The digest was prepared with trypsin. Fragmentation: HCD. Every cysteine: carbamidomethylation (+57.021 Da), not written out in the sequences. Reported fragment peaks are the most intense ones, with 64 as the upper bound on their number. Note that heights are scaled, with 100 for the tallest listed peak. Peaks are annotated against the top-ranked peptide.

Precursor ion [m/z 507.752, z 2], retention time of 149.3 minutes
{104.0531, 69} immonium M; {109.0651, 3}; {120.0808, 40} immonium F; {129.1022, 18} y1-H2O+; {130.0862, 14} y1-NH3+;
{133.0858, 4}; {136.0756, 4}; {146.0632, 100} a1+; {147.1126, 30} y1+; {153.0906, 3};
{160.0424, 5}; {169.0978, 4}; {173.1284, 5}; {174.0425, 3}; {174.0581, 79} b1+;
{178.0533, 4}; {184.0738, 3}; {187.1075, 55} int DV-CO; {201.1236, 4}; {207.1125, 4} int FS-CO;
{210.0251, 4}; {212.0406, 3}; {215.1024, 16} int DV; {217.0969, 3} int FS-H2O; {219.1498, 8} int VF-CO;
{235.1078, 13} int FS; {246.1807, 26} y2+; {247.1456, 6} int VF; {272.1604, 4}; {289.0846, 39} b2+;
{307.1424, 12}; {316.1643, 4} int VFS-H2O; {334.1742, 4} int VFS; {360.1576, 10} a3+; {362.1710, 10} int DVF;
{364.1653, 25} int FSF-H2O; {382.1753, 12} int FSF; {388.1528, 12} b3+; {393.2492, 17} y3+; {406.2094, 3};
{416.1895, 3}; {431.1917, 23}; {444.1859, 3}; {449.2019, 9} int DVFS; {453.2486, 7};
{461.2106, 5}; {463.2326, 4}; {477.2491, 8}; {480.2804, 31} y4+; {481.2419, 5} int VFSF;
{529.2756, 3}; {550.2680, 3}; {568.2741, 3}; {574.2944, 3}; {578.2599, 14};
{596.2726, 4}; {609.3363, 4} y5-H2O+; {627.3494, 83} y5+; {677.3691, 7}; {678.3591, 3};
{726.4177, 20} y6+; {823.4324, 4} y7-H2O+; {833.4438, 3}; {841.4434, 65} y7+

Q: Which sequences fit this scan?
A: (+42.01)-MDVFSFVK [99%]